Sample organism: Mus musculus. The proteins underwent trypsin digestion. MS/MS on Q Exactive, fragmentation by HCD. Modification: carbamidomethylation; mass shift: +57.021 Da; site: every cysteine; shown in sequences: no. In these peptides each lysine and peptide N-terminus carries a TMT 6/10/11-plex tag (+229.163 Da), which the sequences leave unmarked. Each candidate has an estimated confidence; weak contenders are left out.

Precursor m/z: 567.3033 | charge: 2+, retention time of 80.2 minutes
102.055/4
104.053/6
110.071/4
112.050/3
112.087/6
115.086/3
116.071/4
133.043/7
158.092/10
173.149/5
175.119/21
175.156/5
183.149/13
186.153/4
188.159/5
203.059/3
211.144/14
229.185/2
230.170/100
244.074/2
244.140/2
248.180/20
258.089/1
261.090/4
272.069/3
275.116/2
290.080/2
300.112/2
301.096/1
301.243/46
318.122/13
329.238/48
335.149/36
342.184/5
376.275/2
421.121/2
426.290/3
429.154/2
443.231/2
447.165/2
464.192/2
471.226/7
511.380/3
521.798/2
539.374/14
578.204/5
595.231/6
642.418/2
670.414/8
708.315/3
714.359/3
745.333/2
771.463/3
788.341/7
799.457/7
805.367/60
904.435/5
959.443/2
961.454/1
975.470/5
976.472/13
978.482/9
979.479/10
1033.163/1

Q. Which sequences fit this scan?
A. VPIMECR
Confidence: 99%

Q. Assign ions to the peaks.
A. imm E 102.055, imm M 104.053, imm R-NH3 112.087, imm C(cam) 133.043, y(1)-NH3+ 158.092, y(1)+ 175.119, internal PI-CO 183.149, internal PI 211.144, whole tag 230.170, internal ME 261.090, internal EC-H2O 272.069, internal EC 290.080, a(1)+ 301.243, y(2)-NH3+ 318.122, b(1)+ 329.238, y(2)+ 335.149, internal PIM 342.184, internal MEC 421.121, b(2)+ 426.290, y(3)-NH3+ 447.165, y(3)+ 464.192, internal PIME 471.226, a(3)+ 511.380, b(3)+ 539.374, y(4)-NH3+ 578.204, y(4)+ 595.231, a(4)+ 642.418, b(4)+ 670.414, y(5)+ 708.315, a(5)+ 771.463, y(6)-NH3+ 788.341, b(5)+ 799.457, y(6)+ 805.367

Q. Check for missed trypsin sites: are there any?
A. None.

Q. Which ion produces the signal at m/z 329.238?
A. The peak at m/z 329.238 belongs to b(1)+, i.e. the first residue (V), charge 1+.

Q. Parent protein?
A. Slit homolog 3 protein (Slit3, Q9WVB4), residues 1473 to 1479.

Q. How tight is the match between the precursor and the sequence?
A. That is an error of -1.3 ppm, since the calculated m/z is 567.3041.